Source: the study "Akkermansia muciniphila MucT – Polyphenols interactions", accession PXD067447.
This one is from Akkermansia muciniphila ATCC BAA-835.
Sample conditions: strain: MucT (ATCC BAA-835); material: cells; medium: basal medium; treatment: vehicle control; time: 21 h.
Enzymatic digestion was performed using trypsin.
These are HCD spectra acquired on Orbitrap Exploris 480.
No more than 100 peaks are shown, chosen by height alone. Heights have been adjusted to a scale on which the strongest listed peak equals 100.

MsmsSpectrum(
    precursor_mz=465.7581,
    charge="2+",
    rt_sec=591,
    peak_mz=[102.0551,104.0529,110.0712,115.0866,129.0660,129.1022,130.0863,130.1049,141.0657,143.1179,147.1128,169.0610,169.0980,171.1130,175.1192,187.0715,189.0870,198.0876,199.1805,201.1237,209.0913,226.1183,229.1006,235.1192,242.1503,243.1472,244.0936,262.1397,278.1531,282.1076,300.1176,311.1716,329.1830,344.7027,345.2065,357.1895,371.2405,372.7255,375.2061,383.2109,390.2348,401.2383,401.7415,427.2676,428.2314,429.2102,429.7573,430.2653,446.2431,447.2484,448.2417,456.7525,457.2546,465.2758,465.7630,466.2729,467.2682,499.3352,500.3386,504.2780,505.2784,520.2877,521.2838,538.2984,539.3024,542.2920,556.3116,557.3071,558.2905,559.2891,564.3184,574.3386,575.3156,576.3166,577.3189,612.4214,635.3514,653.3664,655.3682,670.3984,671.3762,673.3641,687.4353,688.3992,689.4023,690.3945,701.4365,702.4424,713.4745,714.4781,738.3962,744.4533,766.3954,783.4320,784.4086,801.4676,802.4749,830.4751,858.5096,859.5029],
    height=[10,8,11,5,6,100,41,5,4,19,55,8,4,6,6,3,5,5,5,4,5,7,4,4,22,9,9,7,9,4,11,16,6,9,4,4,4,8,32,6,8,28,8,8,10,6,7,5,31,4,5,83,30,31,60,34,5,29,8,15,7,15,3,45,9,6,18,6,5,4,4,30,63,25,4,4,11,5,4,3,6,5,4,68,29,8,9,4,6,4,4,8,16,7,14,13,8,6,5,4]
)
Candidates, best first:
#1 EGGIKAPMK, probability 99%
Elemental formula: C40H71N11O12S
Bonds covered: 8 of 8
From protein: Lipid A biosynthesis acyltransferase (Amuc_1541, B2ULH5)
Protein positions: 166-174
Order taken from the database: none
Assigned peaks: 102.0551 -> a1 | 104.0529 -> Imm-M | 129.1022 -> y1-H2O | 130.0863 -> y1-NH3 | 130.1049 -> y1-H2O isotope | 143.1179 -> int. GI-CO | 147.1128 -> y1 | 169.0610 -> b2-H2O | 169.0980 -> int. AP | 171.1130 -> int. GI | 187.0715 -> b2 | 229.1006 -> int. PM | 244.0936 -> b3 | 278.1531 -> y2 | 372.7255 -> y7^2 | 375.2061 -> y3 | 401.2383 -> y8^2 | 401.7415 -> y8^2 isotope | 428.2314 -> y4-H2O | 429.2102 -> y4-NH3 | 446.2431 -> y4 | 447.2484 -> y4 isotope | 456.7525 -> prec-H2O^2 | 457.2546 -> prec-H2O^2 isotope | 538.2984 -> b6-H2O | 539.3024 -> b6-H2O isotope | 556.3116 -> b6 | 557.3071 -> y5-NH3 | 574.3386 -> y5 | 635.3514 -> b7-H2O | 653.3664 -> b7 | 670.3984 -> y6-NH3 | 687.4353 -> y6 | 744.4533 -> y7 | 766.3954 -> b8-H2O | 784.4086 -> b8 | 801.4676 -> y8 | 802.4749 -> y8 isotope